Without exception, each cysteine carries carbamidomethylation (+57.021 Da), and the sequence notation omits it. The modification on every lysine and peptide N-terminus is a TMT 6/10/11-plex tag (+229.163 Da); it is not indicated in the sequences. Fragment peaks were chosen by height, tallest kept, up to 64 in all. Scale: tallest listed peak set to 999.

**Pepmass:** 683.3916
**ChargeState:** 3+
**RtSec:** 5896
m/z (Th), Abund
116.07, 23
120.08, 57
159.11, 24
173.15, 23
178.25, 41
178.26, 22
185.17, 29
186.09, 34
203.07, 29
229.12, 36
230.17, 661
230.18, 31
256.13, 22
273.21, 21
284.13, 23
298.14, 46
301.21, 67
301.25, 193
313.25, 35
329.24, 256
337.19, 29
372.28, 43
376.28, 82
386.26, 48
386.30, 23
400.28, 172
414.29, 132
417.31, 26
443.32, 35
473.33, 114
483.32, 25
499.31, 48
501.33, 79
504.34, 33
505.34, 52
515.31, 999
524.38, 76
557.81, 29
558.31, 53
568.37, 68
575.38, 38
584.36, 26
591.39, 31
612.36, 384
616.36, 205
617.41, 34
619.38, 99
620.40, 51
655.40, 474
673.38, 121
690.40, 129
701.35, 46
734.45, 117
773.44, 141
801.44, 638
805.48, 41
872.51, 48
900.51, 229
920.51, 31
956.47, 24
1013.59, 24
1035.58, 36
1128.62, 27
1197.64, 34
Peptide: AISDGQVIDSVNFKP, probability 99%
Modified residues: only the fixed ones; Molecular formula: C86[13C]8H152N20[15N]2O28; Theoretical neutral mass: 2047.1356 Da; Error: +8.5 ppm; Share of listed intensity explained: 43%; Bonds covered: 13 of 14; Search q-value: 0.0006; Protein match: Prokaryotic membrane lipoprotein lipid attachment site profile (Dhaf_4456, B8FVQ8); Protein positions: 126-140; Organism: Desulfitobacterium hafniense; Neutral mass: 2047.153 Da; Cleavage: one end was not made by the enzyme; Stretches of unproven order: S10-V11
Peak identities:
mz,ion
116.07,y1
473.33,y2
620.40,y3
734.45,y4
1035.58,y7
301.21,b1
414.29,b2
501.33,b3
616.36,b4
673.38,b5
801.44,b6
900.51,b7
1013.59,b8
1128.62,b9
483.32,b3-H2O
1197.64,b10-H2O
273.21,a1
386.30,a2
773.44,a6
872.51,a7
619.38,internal-NFK
120.08,F immonium
230.17,whole tag

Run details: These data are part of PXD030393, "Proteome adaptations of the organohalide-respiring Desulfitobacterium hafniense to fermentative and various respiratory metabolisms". The sample originates from Desulfitobacterium hafniense DCB-2. Recorded for this sample: strain: DCB-2; material: cells; extract: OFF-Gel peptide fraction; fraction: 01. For digestion, trypsin was used. Measured on Orbitrap Fusion Lumos (HCD).